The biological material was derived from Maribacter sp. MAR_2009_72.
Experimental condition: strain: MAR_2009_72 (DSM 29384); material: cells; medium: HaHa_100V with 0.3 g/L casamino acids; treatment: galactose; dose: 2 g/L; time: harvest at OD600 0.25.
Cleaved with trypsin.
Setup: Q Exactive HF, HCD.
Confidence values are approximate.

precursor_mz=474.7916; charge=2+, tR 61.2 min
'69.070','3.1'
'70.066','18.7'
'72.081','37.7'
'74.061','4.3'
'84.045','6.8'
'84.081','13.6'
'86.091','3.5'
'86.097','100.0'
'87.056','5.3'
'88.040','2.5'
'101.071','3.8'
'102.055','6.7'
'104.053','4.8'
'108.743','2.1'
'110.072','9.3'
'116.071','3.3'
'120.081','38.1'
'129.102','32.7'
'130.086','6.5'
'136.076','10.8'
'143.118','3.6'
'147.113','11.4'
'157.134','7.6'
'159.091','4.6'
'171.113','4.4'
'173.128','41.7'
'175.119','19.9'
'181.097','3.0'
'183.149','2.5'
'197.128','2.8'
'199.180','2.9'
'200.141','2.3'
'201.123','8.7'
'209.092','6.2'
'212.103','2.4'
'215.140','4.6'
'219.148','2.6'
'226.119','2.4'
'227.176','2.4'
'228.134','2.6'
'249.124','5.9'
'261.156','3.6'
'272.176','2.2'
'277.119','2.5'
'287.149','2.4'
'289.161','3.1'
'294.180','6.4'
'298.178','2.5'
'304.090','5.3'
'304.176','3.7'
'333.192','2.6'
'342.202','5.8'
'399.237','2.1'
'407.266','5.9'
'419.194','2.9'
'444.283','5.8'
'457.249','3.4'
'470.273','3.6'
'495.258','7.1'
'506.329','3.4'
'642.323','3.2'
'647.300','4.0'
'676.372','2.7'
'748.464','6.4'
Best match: SIEIVLFK
Certainty: 0.95
Other candidates: none found
Mods: none
Elemental formula: C46H77N9O12
Share of listed intensity explained: 60%
Bonds covered: 5 of 7
Precursor neutral mass: 947.569 Da
Fragment annotation: 147.113 -> y1; 294.180 -> y2; 407.266 -> y3; 506.329 -> y4; 748.464 -> y6; 201.123 -> b2; 129.102 -> y1-H2O; 130.086 -> y1-NH3; 173.128 -> a2; 342.202 -> EIV internal; 72.081 -> immonium V; 84.045 -> immonium E-H2O; 84.081 -> immonium K-NH3; 86.097 -> immonium L/I; 102.055 -> immonium E; 120.081 -> immonium F